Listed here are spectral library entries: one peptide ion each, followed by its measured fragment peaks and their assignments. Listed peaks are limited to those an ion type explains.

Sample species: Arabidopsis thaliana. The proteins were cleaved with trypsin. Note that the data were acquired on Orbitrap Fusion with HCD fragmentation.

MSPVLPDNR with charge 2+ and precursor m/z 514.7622
(86.096) 19 imm. L/I,
(87.055) 5 imm. N,
(88.039) 4 imm. D,
(104.053) 11 imm. M,
(169.133) 54 int(PV-CO),
(175.119) 5 y1,
(185.092) 2 int(SP),
(191.084) 21 a2,
(197.128) 60 int(PV),
(219.080) 9 b2,
(251.124) 3 y4^2+,
(272.134) 3 y2-NH3,
(284.160) 8 int(SPV),
(289.162) 55 y2,
(298.122) 4 b3-H2O,
(307.666) 4 y5^2+,
(310.212) 18 int(PVL),
(387.207) 3 a4,
(397.245) 6 int(SPVL),
(404.188) 3 y3,
(405.727) 42 y7^2+,
(415.200) 4 b4,
(484.214) 6 y4-NH3,
(501.241) 100 y4,
(522.292) 4 int(PVLPD),
(614.324) 83 y5,
(713.392) 32 y6,
(810.444) 44 y7,
(897.477) 8 y8
Conf.: high

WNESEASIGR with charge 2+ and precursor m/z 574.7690
(86.096) 4 imm. L/I,
(159.091) 100 imm. W,
(175.120) 7 y1,
(232.140) 16 y2,
(284.103) 57 b2-NH3,
(301.130) 16 b2,
(345.223) 11 y3,
(413.146) 12 b3-NH3,
(432.257) 35 y4,
(503.294) 72 y5,
(632.337) 36 y6,
(719.369) 83 y7,
(830.403) 19 y8-H2O,
(848.411) 93 y8,
(962.455) 78 y9
Conf.: high

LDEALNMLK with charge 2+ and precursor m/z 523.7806
(86.096) 100 imm. L/I,
(102.055) 5 imm. E,
(104.052) 7 imm. M,
(129.102) 9 y1-H2O,
(130.086) 9 y1-NH3,
(147.113) 5 y1,
(201.123) 24 a2,
(228.134) 8 int(LN),
(229.118) 35 b2,
(245.079) 9 int(DE),
(260.197) 7 y2,
(299.171) 6 int(ALN),
(316.115) 7 int(DEA),
(340.146) 6 b3-H2O,
(359.177) 6 int(LNM),
(430.213) 6 int(ALNM),
(505.284) 10 y4,
(618.368) 17 y5,
(689.401) 20 y6,
(800.432) 7 y7-H2O,
(818.445) 36 y7,
(933.468) 36 y8
Conf.: high

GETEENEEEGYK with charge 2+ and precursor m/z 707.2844
(187.071) 82 b2,
(288.116) 45 b3,
(310.176) 42 y2,
(367.199) 64 y3,
(496.241) 65 y4,
(868.364) 82 y7,
(997.393) 100 y8,
(1126.460) 63 y9
Conf.: high